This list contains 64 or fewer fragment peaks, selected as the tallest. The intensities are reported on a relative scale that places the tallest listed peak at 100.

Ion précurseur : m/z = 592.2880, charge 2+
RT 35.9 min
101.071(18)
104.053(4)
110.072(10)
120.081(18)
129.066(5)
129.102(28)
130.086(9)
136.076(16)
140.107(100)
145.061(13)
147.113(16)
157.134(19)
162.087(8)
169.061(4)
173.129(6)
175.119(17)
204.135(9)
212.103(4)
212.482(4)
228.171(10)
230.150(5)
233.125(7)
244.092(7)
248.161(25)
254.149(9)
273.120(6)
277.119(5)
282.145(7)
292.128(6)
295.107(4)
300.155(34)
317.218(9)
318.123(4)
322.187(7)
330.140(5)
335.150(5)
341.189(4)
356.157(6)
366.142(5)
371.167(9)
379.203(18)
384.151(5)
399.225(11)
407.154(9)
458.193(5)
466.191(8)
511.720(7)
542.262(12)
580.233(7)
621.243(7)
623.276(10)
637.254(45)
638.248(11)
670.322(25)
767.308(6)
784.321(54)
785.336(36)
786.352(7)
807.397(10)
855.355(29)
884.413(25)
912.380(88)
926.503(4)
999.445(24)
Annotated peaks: 104.053 imm. M; 129.102 y1-18; 130.086 y1-17; 136.076 imm. Y; 147.113 y1; 157.134 a1; 230.150 y2-18; 244.092 int DGA; 248.161 y2; 282.145 b2-18; 292.128 int GAY; 300.155 b2; 379.203 y3; 399.225 b3; 407.154 int DGAY; 542.262 y4; 670.322 y6; 785.336 y7; 884.413 y8; 999.445 y9
Peptide matches:
#1 K(prop)DVDGAYMTK | 80%
#2 (prop)-KDVDGAYMTK | 10%
Localization is not certain.

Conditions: Biological source: Saccharomyces cerevisiae. Proteolysis was carried out with trypsin. Measured on Q Exactive HF.